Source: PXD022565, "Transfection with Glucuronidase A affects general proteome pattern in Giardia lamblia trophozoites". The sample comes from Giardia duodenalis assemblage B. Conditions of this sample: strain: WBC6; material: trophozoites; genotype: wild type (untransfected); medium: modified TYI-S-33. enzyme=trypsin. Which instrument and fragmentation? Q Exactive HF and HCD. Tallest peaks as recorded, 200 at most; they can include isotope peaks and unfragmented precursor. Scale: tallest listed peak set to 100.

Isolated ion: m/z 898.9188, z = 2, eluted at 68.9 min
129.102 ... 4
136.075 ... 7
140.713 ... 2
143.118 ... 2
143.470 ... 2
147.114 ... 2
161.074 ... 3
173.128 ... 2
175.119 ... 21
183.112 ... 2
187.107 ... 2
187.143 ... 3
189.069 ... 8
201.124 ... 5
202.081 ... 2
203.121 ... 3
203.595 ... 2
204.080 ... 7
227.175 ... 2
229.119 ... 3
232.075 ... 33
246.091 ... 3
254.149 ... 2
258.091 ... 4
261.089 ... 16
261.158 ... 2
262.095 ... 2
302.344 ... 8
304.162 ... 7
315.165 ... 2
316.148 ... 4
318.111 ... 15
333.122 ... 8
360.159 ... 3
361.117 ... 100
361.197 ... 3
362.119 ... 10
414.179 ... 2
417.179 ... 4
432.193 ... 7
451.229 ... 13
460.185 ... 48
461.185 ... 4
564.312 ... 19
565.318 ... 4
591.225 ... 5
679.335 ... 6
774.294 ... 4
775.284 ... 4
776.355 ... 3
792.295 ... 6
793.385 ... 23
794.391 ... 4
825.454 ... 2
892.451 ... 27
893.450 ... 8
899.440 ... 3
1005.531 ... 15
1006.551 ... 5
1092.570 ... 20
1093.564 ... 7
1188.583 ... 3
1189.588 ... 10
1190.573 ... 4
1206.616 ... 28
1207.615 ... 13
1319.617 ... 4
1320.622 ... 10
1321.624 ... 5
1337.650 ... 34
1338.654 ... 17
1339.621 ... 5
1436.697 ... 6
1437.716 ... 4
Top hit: [Carbamyl]-GMEVMNSLVNDLFER, 90%
PTMs: carbamylation on the N-terminus; Molecular formula: C75H121N21O26S2; Monoisotopic mass: 1795.8233 Da; Backbone bonds with an ion: 13 of 14; Source protein: Histone H2B (QR46_4605, A0A132NMX1); Measured neutral mass: 1795.823 Da
Peak labels: 173.128 is internal-SL-CO, 175.119 is y1+, 183.112 is internal-SL-H2O, 201.124 is internal-SL, 202.081 is internal-NS, 204.080 is a2+, 229.119 is internal-EV, 232.075 is b2+, 246.091 is internal-MN, 261.089 is internal-ME, 261.158 is internal-LF, 262.095 is internal-ME isotope, 304.162 is y2+, 315.165 is internal-NSL, 333.122 is a3+, 360.159 is internal-MEV, 361.117 is b3+, 362.119 is b3+ isotope, 432.193 is a4+, 451.229 is y3+, 460.185 is b4+, 461.185 is b4+ isotope, 564.312 is y4+, 565.318 is y4+ isotope, 591.225 is b5+, 679.335 is y5+, 774.294 is b7-H2O+, 776.355 is y6-NH3+, 792.295 is b7+, 793.385 is y6+, 794.391 is y6+ isotope, 892.451 is y7+, 893.450 is y7+ isotope, 1005.531 is y8+, 1092.570 is y9+, 1093.564 is y9+ isotope, 1189.588 is y10-NH3+, 1206.616 is y10+, 1207.615 is y10+ isotope, 1320.622 is y11-NH3+, 1321.624 is y11-NH3+ isotope, 1337.650 is y11+, 1338.654 is y11+ isotope